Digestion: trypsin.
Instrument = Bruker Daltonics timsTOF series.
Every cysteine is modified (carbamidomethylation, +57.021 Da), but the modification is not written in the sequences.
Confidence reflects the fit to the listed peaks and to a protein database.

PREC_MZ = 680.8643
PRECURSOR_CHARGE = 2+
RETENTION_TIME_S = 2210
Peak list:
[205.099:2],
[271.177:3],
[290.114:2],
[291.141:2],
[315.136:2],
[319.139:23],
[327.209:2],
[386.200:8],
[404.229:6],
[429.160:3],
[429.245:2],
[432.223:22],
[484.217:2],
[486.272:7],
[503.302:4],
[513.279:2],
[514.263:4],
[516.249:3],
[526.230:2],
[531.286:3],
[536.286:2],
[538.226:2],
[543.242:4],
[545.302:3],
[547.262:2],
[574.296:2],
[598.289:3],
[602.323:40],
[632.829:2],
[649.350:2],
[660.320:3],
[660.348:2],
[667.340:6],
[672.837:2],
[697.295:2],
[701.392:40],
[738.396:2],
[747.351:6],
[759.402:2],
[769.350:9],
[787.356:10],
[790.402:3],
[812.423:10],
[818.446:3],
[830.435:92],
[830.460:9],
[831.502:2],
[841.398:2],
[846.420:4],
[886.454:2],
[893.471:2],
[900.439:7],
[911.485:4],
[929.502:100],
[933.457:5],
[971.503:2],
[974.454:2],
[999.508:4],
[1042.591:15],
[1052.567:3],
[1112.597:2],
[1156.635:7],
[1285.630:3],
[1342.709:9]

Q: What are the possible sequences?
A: GFNIVEVGEQIR, 99%

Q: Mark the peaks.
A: b2 = 205.099; y2-NH3 = 271.177; a3 = 291.141; b3 = 319.139; a4 = 404.229; b4 = 432.223; b5-H2O = 513.279; b5-NH3 = 514.263; b5 = 531.286; y4 = 545.302; y5 = 602.323; y6 = 701.392; b7 = 759.402; y7-H2O = 812.423; y7 = 830.435; y8-H2O = 911.485; y8 = 929.502; y9 = 1042.591; y10 = 1156.635

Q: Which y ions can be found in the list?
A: y4, y5, y6, y7, y8, y9 and y10.

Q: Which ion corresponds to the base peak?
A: At m/z 929.502: y8, corresponding to the last 8 residues (VEVGEQIR), charge 1+.